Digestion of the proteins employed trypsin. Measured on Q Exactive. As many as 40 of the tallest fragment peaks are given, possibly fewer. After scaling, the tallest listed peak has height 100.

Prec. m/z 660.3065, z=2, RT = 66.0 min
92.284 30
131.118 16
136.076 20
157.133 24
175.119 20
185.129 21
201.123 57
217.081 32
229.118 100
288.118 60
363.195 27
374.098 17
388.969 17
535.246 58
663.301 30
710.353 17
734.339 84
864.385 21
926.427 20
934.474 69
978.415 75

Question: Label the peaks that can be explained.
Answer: 175.119 = y1 | 201.123 = a2 | 229.118 = b2 | 363.195 = y3 | 535.246 = y5 | 663.301 = y6 | 734.339 = y7 | 978.415 = y9

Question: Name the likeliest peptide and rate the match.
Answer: LDLDEAQGDSTR
Estimated probability: 99%
Other contenders: nothing close

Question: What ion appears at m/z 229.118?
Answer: The peak at m/z 229.118 comes from b2, that is, the first 2 residues (LD), charge 1+.

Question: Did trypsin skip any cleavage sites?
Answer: None present.

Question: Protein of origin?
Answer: pyruvate kinase (THAPSDRAFT_4875, B8C0J6, Thalassiosira pseudonana), residues 196 to 207.